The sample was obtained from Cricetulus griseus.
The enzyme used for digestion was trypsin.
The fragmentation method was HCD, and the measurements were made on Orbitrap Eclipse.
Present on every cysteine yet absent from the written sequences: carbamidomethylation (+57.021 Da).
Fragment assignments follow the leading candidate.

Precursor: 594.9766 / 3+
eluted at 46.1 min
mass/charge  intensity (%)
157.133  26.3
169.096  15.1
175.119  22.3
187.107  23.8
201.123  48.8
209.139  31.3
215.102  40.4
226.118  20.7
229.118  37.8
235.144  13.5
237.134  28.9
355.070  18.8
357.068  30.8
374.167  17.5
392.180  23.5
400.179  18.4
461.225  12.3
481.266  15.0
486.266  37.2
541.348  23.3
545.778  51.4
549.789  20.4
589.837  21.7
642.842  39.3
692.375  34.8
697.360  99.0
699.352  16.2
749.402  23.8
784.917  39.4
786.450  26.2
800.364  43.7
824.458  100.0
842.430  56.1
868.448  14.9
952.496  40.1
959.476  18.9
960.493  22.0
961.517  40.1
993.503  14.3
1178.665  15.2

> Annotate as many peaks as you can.
824.458 -> y8; 842.430 -> y16++; 215.102 -> b2; 961.517 -> y9; 784.917 -> y15++; 642.842 -> y12++; 692.375 -> y13++; 209.139 -> internal VH-CO; 237.134 -> internal VH; 749.402 -> y14++; 187.107 -> a2; 541.348 -> y5; 175.119 -> y1; 549.789 -> y10++; 959.476 -> b9; 400.179 -> b4; 481.266 -> y9++; 461.225 -> internal SVHH

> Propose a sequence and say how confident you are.
VDANVSVHHPGEPLGVR
Match probability: 99%

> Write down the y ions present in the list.
y1, y5, y8, y9, y10, y12, y13, y14, y15 and y16.

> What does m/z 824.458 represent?
That's y8 at m/z 824.458, in other words the last 8 residues (PGEPLGVR), charge 1+.